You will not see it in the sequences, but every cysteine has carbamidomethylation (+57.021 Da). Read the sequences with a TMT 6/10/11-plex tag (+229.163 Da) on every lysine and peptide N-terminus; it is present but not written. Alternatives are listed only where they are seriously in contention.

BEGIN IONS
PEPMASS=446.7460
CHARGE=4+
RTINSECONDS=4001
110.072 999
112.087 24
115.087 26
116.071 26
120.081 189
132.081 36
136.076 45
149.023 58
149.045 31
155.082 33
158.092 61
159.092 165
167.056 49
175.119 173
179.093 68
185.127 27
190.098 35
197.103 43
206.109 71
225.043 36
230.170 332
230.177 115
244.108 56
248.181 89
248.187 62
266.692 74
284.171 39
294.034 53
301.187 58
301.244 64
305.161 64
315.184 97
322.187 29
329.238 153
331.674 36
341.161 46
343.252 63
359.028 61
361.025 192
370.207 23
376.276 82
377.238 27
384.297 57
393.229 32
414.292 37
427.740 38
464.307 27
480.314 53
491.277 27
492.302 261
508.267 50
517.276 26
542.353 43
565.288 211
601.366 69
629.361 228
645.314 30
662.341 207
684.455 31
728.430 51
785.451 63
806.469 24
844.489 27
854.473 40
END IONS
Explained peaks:
175.119,y1
322.187,y2
508.267,y3
565.288,y4
662.341,y5
331.674,y5^2+
329.238,b1
492.302,b2
629.361,b3
315.184,b3^2+
728.430,b4
785.451,b5
393.229,b5^2+
158.092,y1-NH3
305.161,y2-NH3
645.314,y5-NH3
854.473,b6-H2O
427.740,b6-H2O^2+
301.244,a1
464.307,a2
601.366,a3
155.082,internal-PG
244.108,internal-GW
341.161,internal-PGW
110.072,immonium H
112.087,immonium R-NH3
120.081,immonium F
136.076,immonium Y
159.092,immonium W
230.170,cleaved tag
Putative IDs: {"VYHVGSHIPGWFR": 0.99}
Mods: only the fixed ones
Chemical formula: C83[13C]4H123N22[15N]O18
Matched intensity: 69%
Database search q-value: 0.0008

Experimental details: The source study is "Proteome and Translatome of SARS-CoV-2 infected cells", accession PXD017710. The biological source of the sample is Homo sapiens. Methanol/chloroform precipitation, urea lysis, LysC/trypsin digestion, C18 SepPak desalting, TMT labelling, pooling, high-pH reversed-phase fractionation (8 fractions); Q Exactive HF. Conditions of this sample: run type: fraction series; material: cells; fraction: 8. The proteins had been digested by trypsin. The fragmentation method was HCD, and the measurements were made on Q Exactive HF.